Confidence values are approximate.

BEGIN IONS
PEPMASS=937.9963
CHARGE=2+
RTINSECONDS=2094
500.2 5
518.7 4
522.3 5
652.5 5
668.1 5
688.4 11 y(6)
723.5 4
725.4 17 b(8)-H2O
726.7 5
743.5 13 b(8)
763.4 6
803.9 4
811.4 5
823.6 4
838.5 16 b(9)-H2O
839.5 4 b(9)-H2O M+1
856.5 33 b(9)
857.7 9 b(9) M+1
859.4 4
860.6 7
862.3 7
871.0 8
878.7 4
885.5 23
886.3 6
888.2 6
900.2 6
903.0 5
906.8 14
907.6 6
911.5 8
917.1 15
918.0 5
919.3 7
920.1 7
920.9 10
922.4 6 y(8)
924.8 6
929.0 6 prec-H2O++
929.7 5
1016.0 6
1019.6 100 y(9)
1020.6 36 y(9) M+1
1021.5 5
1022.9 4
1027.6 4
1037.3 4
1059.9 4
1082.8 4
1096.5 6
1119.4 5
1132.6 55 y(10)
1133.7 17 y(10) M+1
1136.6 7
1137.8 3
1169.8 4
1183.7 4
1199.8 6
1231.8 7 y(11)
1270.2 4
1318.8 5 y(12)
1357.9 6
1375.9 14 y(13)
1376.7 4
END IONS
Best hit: LADSLGSVLPSFGLNEQK
Confidence in the match: strong
Chemical formula: C83H135N21O28; Share of listed intensity explained: 55%; Bonds covered: 7 of 17; Observed mass: 1873.978 Da; Order not shown by the fragments: L1-L5, S11-F12, G13-K18

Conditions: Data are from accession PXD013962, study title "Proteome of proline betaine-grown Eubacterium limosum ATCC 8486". The sample derives from Eubacterium limosum. The sample: strain: ATCC 8486; material: cells; medium: defined medium with 50 mM proline betaine; treatment: growth substrate proline betaine. Proteins were digested with trypsin. Note that the instrument was Orbitrap Fusion. MS2 resolution: low (0.5 m/z tolerance).